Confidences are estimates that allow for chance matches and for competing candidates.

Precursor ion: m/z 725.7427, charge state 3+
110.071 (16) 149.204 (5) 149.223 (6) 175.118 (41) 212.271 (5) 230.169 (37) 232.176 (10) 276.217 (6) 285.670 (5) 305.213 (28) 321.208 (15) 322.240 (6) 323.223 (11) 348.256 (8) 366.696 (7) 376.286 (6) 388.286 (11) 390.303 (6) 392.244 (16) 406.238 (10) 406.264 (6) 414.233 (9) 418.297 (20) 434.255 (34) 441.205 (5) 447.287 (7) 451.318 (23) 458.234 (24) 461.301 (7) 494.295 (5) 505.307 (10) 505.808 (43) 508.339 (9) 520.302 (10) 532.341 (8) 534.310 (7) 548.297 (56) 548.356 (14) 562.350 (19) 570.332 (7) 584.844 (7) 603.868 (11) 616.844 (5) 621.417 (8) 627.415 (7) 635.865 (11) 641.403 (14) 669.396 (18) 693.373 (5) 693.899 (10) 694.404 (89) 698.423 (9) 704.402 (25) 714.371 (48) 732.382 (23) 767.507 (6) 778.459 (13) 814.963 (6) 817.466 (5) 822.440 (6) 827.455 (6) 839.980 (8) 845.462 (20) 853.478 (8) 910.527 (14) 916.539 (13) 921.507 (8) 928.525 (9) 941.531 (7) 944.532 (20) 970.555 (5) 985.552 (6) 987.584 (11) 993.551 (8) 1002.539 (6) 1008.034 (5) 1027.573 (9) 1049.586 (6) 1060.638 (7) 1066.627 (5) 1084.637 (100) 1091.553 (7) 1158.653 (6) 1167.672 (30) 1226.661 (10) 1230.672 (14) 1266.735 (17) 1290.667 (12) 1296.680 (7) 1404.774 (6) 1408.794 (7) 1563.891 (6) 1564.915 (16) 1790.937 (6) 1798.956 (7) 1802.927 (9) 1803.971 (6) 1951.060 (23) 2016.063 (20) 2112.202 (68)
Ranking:
* [+304.2071]-ENPSLVM[+15.9949]PPK[+304.2071]PADR (prob. 0.99)
Mods: a TMTpro tag on the N-terminus, oxidation on M7 and a TMTpro tag on K10
Formula: C83[13C]14H161N21[15N]4O28S
Error: +2.2 ppm
Bonds covered: 9 of 13
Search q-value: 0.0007
Source protein: Protein flightless-1 homolog (Flii, Q9JJ28)
Residues: 372-385
Observed mass: 2174.206 Da
Order not fixed by the main ion series: P3-S4, P9-K10, P11-D13
Labelled peaks: y(7) = 1084.637; b(2) = 548.297; b(4)-H2O = 714.371; y(1) = 175.118; b(1) = 434.255; y(8)-CH4SO = 1167.672; cleaved tag = 305.213; parent-CH4SO 3+ = 704.402; y(4) = 458.234; b(4) = 732.382; b(6) = 944.532; b(5) = 845.462; y(9)-CH4SO = 1266.735; int(PPK[+304.2071]PAD) = 910.527; a(6) = 916.539; y(6) = 987.584; a(2) = 520.302; b(7)-CH4SO = 1027.573; y(7)-NH3 2+ = 534.310; int(PPK[+304.2071]) = 627.415; b(5)-H2O = 827.455; a(1) = 406.264; y(7)-H2O = 1066.627; y(6)-NH3 = 970.555; y(4)-NH3 = 441.205; a(5) = 817.466; y(6) 2+ = 494.295

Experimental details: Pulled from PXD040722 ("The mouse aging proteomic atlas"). organism=Mus musculus. Conditions of this sample: strain: C57BL/6J; genotype: wild type; mixed in run: ages 6, 15, 24 and 30 months. Enzyme used for proteolysis: trypsin. For these measurements the instrument was Orbitrap Fusion Lumos.